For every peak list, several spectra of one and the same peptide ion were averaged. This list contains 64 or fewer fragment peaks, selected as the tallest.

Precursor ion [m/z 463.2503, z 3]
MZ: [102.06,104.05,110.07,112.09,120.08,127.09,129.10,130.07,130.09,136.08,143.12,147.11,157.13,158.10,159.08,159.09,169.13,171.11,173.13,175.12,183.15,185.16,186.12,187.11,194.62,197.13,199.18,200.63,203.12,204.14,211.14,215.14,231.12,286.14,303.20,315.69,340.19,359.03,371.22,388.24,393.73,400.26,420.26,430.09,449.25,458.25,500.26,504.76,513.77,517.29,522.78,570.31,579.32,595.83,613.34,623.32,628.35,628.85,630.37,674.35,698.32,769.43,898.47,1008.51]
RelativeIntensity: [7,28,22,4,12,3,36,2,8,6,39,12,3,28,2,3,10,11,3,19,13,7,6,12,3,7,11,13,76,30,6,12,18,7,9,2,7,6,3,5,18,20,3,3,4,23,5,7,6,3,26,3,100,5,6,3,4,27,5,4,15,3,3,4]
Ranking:
1. MVLEEGVIEGRR (prob. 0.99)
Monoisotopic mass: 1386.7289 Da; Cleavages seen: 9 of 11; Organism: Escherichia coli
What each peak is: 102.06 = immonium E, 104.05 = immonium M, 112.09 = immonium R-NH3, 175.12 = y1, 194.62 = y3(2+), 203.12 = a2, 231.12 = b2, 286.14 = int(EGV), 315.69 = y5(2+), 371.22 = y3-NH3, 388.24 = y3, 393.73 = y7(2+), 449.25 = y8-H2O(2+), 458.25 = y8(2+), 500.26 = y4-NH3, 513.77 = y9-H2O(2+), 517.29 = y4, 522.78 = y9(2+), 570.31 = y10-H2O(2+), 579.32 = y10(2+), 613.34 = y5-NH3, 628.85 = y11(2+), 630.37 = y5, 769.43 = y7-NH3, 898.47 = y8-NH3

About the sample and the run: This one is from Escherichia coli. Fragmentation technique: HCD.